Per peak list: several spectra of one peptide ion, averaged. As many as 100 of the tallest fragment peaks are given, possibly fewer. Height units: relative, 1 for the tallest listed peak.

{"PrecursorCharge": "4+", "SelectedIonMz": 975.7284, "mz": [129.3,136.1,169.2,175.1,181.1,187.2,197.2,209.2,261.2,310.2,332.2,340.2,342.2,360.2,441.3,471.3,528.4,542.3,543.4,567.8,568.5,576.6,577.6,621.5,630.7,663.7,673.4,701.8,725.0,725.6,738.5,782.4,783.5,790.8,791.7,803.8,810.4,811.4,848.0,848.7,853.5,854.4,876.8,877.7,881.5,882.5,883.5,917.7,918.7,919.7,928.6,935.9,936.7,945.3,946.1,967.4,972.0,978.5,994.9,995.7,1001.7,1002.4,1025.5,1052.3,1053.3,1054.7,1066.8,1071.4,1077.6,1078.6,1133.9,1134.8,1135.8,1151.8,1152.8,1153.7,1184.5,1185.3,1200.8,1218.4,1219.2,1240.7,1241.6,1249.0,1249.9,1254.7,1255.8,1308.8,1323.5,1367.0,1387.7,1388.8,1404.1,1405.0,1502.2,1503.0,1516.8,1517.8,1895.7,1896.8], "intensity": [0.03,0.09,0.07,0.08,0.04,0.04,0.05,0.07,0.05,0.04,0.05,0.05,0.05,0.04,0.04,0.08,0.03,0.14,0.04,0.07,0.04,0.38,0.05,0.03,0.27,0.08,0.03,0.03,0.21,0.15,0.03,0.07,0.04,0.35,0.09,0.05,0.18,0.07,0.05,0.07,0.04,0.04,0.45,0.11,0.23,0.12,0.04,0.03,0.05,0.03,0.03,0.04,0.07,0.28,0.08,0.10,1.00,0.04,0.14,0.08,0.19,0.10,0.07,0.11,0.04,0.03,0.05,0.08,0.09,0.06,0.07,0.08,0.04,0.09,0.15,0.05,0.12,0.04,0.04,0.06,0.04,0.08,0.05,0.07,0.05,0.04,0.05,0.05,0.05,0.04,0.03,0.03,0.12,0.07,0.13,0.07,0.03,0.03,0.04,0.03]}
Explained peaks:
y1 +R	175.1
y9	1054.7
y10 +P	1151.8
y10++	576.6
y13++ +PTV	725.0
y14++ +M	790.8
y15++ +D	848.0
y16++ +G	876.8
y17++ +H	945.3
y17+++	630.7
y18++ +V	994.9
y18+++	663.7
y19++ +D	1052.3
y21++ +TY	1184.5
y24++ +YFE	1404.1
y26++ +PV	1502.2
y26+++	1001.7
b3-NH3	342.2
b4-NH3	471.3
b5-NH3	542.3
b6-NH3	673.4
b7-NH3	810.4
b10-NH3	1077.6
b16-NH3	1895.7
a9	967.4
b31+++ or b20-NH3++	1152.8
immonium Y	136.1
b5-NH3 13C	543.4
b7-NH3 13C	811.4
b10-NH3 13C	1078.6
b16-NH3 13C	1896.8
Peptide candidates:
1. QVMEAMHAPVYFETYDVHGDMPTVPPAIIESIRR | very high, 99%
Theoretical neutral mass: 3898.8845 Da
Intensity explained: 47%

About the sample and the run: The sample material stems from Zea mays. MS2 fragmentation method: HCD. Fragment masses are of low resolution, good to about 0.5 m/z.